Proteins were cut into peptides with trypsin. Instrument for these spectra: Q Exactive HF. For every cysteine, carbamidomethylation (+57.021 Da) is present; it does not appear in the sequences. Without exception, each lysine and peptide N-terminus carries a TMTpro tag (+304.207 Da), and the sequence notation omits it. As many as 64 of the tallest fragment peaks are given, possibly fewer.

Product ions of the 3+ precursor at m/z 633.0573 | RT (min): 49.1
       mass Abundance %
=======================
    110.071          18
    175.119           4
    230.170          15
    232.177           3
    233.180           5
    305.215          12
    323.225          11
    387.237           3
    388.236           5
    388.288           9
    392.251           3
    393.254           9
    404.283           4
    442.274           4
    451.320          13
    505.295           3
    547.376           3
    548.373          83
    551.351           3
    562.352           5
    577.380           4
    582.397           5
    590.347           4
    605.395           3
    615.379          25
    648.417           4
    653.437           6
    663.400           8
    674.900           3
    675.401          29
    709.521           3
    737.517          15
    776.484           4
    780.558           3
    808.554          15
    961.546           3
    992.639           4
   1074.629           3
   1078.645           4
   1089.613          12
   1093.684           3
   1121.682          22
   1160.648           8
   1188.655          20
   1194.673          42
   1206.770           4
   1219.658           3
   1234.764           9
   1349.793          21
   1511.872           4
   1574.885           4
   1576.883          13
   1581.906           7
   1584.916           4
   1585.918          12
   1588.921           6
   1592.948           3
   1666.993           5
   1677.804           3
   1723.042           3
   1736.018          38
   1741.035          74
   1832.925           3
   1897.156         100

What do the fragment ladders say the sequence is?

The neutral mass of the precursor (m/z 633.0573, 3+) is 1896.150 Da.

We read the y series from the C-terminus, starting from water plus a proton (19.018):
y1 451.320: +432.302 = K(+304.21)
y2 548.373: +97.053 = P
y3 663.400: +115.027 = D
y4 776.484: +113.084 = L/I
y ion 1089.613: +313.129 = a gap (residues unknown)
y ion 1160.648: +71.035 = A
Spacing between the final y ion and MH+: 736.51 = K(+304.21) with the terminal +304.21

b ladder (N-terminus first), start = proton (1.007):
b1 737.517: +736.510 = K(+304.21) with the terminal +304.21
b2 808.554: +71.037 = A
b4 992.639: +184.085 = a mass that would fit P + S
b5 1121.682: +129.043 = E
b6 1234.764: +113.082 = L/I
b7 1349.793: +115.029 = D
Going from the last b ion to the whole peptide (MH+ minus water): 529.35 = a mass that would fit K(+304.21) + P

These steps get as far as KA{184.085}ELDPK, leaving the gaps open. Each L may be isoleucine.

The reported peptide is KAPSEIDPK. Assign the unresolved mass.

184.085: PS, 184.085 by calculation
Calculated mass 1896.150 Da; observed 1896.150 Da.

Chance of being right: 0.99
Peak labels:
305.215: tag ion
451.320: y1
548.373: y2
663.400: y3
675.401: b7^2
709.521: a1
737.517: b1
776.484: y4
780.558: a2
808.554: b2
992.639: b4
1089.613: y7
1093.684: a5
1121.682: b5
1160.648: y8
1206.770: a6
1234.764: b6
1349.793: b7
1897.156: precursor